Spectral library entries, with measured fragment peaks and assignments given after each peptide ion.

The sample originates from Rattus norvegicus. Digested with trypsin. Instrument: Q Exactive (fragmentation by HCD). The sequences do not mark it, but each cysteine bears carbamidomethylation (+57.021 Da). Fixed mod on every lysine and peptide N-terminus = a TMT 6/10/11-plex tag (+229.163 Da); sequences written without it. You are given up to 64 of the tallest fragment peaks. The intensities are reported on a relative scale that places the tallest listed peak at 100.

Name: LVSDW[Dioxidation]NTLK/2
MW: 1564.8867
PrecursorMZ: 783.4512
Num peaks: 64
110.07 2
155.13 2
156.12 2
156.86 2
173.15 10
174.05 3
176.16 2
186.15 9
188.16 3
222.16 2
229.17 3
229.19 2
230.17 100 cleaved tag
315.26 30 a1
329.24 2
335.24 1
342.27 3
343.25 57 b1
376.28 40 y1
414.33 7 a2
442.32 26 b2
489.36 14 y2
529.35 7 b3
546.38 3
572.40 3 y3-H2O
590.41 10 y3
644.38 28 b4
661.41 10
687.42 3 y4-NH3
704.45 6 y4
761.44 4
769.45 2
774.45 7 parent-H2O++
834.46 3 a5
862.45 7 b5
895.42 2
905.49 15 y5-NH3
922.52 16 y5
948.50 3 a6
976.49 11 b6
1033.51 3
1037.55 5 y6
1049.54 5 a7
1059.53 3 b7-H2O
1077.54 11 b7
1106.56 2 y7-H2O
1107.56 2 y7-NH3
1124.58 22 y7
1162.64 3 a8
1172.61 3 b8-H2O
1190.63 6 b8
1206.62 1 y8-NH3
1208.64 4
1223.65 18 y8
1336.73 9
1367.75 2
1391.75 2
1392.76 4
1393.76 10
1407.76 4
1408.76 8
1409.77 9
1410.78 28
1411.77 40
Assignment confidence: 90%